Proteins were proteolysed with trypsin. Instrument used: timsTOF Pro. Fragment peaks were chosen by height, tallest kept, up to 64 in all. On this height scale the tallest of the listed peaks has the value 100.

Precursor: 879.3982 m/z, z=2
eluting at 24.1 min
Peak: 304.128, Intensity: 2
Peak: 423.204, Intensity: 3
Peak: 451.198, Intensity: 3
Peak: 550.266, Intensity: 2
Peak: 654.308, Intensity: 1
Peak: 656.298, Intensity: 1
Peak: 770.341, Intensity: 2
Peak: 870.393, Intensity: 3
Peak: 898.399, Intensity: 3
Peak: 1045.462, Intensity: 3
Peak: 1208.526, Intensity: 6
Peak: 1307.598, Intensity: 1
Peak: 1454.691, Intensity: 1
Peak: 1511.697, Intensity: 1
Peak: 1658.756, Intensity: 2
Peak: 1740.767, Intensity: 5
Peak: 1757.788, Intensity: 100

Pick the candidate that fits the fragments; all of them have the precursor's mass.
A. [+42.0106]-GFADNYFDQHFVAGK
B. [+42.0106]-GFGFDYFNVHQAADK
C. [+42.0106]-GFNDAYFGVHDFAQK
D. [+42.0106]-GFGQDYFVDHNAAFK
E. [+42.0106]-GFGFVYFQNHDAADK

Answer: E ([+42.0106]-GFGFVYFQNHDAADK). Count the b and y ions that match: 2 for A, 7 for B, 2 for C, 4 for D and 12 for E.

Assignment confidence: 0.90
Marked peaks: 304.128 b3 | 423.204 a4 | 451.198 b4 | 550.266 b5 | 654.308 y11 2+ | 656.298 y6 | 770.341 y7 | 870.393 precursor-H2O 2+ | 898.399 y8 | 1045.462 y9 | 1208.526 y10 | 1307.598 y11 | 1511.697 y13 | 1658.756 y14 | 1757.788 precursor